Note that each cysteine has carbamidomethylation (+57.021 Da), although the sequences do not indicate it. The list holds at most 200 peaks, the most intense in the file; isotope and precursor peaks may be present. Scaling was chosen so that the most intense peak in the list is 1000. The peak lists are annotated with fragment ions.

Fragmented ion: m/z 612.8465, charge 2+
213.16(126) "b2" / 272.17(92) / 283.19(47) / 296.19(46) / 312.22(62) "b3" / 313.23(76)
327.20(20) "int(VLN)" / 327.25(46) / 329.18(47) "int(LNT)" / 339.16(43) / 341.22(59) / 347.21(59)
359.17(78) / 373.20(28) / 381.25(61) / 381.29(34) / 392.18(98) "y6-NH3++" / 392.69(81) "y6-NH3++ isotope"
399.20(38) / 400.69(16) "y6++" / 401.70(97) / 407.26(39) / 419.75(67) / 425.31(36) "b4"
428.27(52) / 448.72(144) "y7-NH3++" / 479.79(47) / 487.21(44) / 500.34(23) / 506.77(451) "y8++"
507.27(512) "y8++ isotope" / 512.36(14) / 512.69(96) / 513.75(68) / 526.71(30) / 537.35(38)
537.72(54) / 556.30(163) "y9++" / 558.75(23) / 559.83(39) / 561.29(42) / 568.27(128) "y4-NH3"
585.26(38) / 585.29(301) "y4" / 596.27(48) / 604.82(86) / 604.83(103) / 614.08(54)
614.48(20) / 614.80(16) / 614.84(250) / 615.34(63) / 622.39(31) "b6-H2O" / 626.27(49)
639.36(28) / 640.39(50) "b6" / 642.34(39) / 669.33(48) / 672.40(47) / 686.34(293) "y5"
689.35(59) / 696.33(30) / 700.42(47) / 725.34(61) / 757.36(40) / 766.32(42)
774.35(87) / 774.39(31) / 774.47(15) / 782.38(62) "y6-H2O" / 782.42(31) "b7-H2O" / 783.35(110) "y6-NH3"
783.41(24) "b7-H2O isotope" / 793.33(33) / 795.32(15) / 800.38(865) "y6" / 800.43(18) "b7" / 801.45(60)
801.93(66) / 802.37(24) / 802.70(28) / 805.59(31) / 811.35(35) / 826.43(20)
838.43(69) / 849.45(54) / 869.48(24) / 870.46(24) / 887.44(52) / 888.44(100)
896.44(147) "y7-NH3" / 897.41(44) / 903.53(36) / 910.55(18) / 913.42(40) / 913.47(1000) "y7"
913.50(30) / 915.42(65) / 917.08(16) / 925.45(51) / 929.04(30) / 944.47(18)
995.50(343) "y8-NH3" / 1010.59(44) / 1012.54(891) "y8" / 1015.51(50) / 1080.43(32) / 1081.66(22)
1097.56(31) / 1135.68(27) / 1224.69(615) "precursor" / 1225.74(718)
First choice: LVVLNTCHIR (confidence 99%)
PTMs: only the fixed ones
Elemental formula: C53H93N17O14S
Monoisotopic mass: 1223.6809 Da
Precursor mass error: -2.0 ppm
Cleavages seen: 7 of 9
Protein match: tRNA-2-methylthio-N(6)-dimethylallyladenosine synthase (miaB, A0A0H3C5U7)
Position in protein: 46-55
Species: Caulobacter vibrioides
Observed mass: 1223.678 Da
Termini: one end was not made by the enzyme
Order taken from the database: H8-R10

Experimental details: The sample is from Caulobacter vibrioides NA1000. Experimental condition: strain: NA1000; medium: PYE. The digest was prepared with trypsin. Acquisition instrument: timsTOF Pro.